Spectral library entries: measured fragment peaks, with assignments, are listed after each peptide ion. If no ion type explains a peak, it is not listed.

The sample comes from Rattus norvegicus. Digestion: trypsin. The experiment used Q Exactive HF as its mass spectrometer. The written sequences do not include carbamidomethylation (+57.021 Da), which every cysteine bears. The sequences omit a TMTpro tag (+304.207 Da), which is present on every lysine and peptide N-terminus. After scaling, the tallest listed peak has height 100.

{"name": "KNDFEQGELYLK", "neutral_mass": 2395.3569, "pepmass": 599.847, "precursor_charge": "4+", "MZ": [120.081, 136.076, 187.071, 305.215, 451.320, 564.404, 727.468, 840.552, 851.560, 966.587, 1113.655, 1242.698, 1342.764, 1370.757, 1427.777, 1528.825, 1539.797, 1556.821, 1641.911, 1669.905], "h": [20, 46, 5, 19, 88, 45, 22, 5, 24, 39, 25, 45, 5, 25, 40, 27, 7, 100, 5, 23], "label": ["F immonium", "Y immonium", "int GE", "cleaved tag", "y1+", "y2+", "y3+", "y4+", "b2+", "b3+", "b4+", "b5+", "a6+", "b6+", "b7+", "a8+", "b8-NH3+", "b8+", "a9+", "b9+"]}
Posterior probability: 99%

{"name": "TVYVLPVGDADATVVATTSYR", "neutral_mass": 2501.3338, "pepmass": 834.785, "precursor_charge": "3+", "MZ": [136.076, 169.133, 175.119, 197.128, 254.150, 305.214, 338.182, 359.120, 369.177, 406.262, 425.215, 440.214, 505.331, 509.235, 526.262, 555.241, 627.309, 640.399, 668.394, 698.347, 739.468, 767.463, 797.415, 852.551, 880.546, 896.483, 977.598, 997.531, 1050.560, 1068.569, 1076.669, 1165.582, 1183.596, 1254.633, 1369.660, 1408.669, 1426.682, 1525.750, 1604.791, 1622.802], "h": [15, 17, 8, 8, 7, 2, 2, 2, 18, 7, 3, 5, 18, 2, 5, 16, 11, 5, 58, 22, 8, 99, 42, 5, 100, 21, 3, 25, 2, 22, 8, 3, 20, 12, 8, 5, 27, 7, 5, 25], "label": ["Y immonium", "int PV-CO", "y1+", "int PV", "int PVG", "cleaved tag", "y2+", "int GDAD", "int PVGD", "b1+", "y3+", "int PVGDA", "b2+", "y4-NH3+", "y4+", "int PVGDAD", "y5+", "a3+", "b3+", "y6+", "a4+", "b4+", "y7+", "a5+", "b5+", "y8+", "b6+", "y9+", "y10-H2O+", "y10+", "b7+", "y11-H2O+", "y11+", "y12+", "y13+", "y14-H2O+", "y14+", "y15+", "y16-H2O+", "y16+"]}
Posterior probability: 99%

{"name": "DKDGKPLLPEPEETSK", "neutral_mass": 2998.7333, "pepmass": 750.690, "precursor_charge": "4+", "MZ": [199.107, 227.102, 305.214, 356.145, 420.241, 451.320, 538.352, 639.400, 768.443, 879.472, 897.484, 967.570, 976.527, 994.537, 1123.580, 1202.621, 1220.633, 1333.724, 1428.900, 1456.894, 1543.854, 1553.947, 1639.035, 1667.030, 1752.120, 1780.114, 1877.169, 1978.216, 2006.210, 2232.308, 2361.348, 2999.737], "h": [7, 11, 5, 7, 4, 13, 22, 23, 22, 3, 9, 17, 7, 61, 4, 5, 30, 5, 5, 27, 4, 4, 18, 51, 21, 100, 3, 13, 64, 11, 7, 31], "label": ["int PE-CO", "int PE", "cleaved tag", "int EPE", "b1+", "y1+", "y2+", "y3+", "y4+", "y5-H2O+", "y5+", "b3+", "y6-H2O+", "y6+", "y7+", "y8-H2O+", "y8+", "y9+", "a5+", "b5+", "y11+", "b6+", "a7+", "b7+", "a8+", "b8+", "b9+", "a10+", "b10+", "b12+", "b13+", "p+"]}
Posterior probability: 99%

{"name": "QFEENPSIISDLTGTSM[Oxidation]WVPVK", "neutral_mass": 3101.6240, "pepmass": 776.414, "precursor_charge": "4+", "MZ": [120.081, 157.097, 159.092, 167.082, 169.134, 185.092, 197.129, 201.124, 226.082, 235.075, 244.093, 305.215, 316.151, 421.154, 433.273, 451.320, 550.389, 580.341, 647.442, 709.385, 746.511, 810.434, 838.427, 924.476, 932.593, 935.440, 952.470, 1049.523, 1108.559, 1118.543, 1136.556, 1231.628, 1249.640, 1344.702, 1362.723, 1546.761, 1564.784, 1778.910], "h": [5, 2, 13, 7, 5, 3, 2, 1, 2, 2, 2, 4, 2, 2, 7, 28, 8, 6, 100, 15, 6, 2, 21, 3, 2, 3, 48, 3, 2, 24, 12, 12, 9, 2, 6, 2, 2, 2], "label": ["F immonium", "int PS-CO", "W immonium", "int PS-H2O", "int VP-CO", "int PS", "int VP", "int SI", "int EN-H2O", "int SM[Oxidation]", "int EN", "cleaved tag", "int ISD", "int SM[Oxidation]W", "b1+", "y1+", "y2+", "b2+", "y3+", "b3+", "y4+", "a4+", "b4+", "a5+", "y5+", "b5-NH3+", "b5+", "b6+", "a7+", "b7-H2O+", "b7+", "b8-H2O+", "b8+", "b9-H2O+", "b9+", "b11-H2O+", "b11+", "b13+"]}
Posterior probability: 99%